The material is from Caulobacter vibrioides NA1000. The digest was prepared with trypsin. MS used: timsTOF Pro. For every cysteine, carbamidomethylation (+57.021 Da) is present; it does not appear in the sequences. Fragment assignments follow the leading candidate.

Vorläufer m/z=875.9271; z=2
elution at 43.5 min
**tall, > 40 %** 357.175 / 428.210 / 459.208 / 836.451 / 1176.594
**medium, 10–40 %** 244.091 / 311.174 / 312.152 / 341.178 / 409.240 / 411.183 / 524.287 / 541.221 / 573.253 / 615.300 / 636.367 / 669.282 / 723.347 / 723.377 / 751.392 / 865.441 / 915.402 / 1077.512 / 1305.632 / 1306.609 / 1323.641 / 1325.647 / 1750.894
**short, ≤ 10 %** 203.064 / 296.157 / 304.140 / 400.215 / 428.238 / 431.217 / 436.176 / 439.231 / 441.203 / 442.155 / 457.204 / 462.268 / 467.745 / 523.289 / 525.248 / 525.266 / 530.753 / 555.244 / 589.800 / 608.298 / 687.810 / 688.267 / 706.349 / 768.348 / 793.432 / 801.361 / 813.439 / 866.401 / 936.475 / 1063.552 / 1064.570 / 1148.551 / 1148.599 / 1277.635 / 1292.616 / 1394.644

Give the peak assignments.
- 459.21: y4
- 573.25: y5
- 688.27: y6
- 801.36: y7
- 915.40: y8
- 1323.64: y12
- 244.09: b2
- 357.18: b3
- 428.21: b4
- 525.27: b5
- 723.38: b7
- 836.45: b8
- 441.20: y4-H2O
- 555.24: y5-H2O
- 1305.63: y12-H2O
- 1306.61: y12-NH3
- 411.18: b4-NH3
- 706.35: b7-NH3
- 312.15: int PDV
- 442.16: int DNPD
- 457.20: int NLDN
- 523.29: int PPTIN
- 636.37: int PPTINL

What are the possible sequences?
- DQIAPPTINLDNPDVE (0.99)

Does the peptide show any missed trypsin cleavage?
No missed cleavages.

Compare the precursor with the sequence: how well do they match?
The deviation from the calculated m/z of 875.9283 is -1.4 ppm.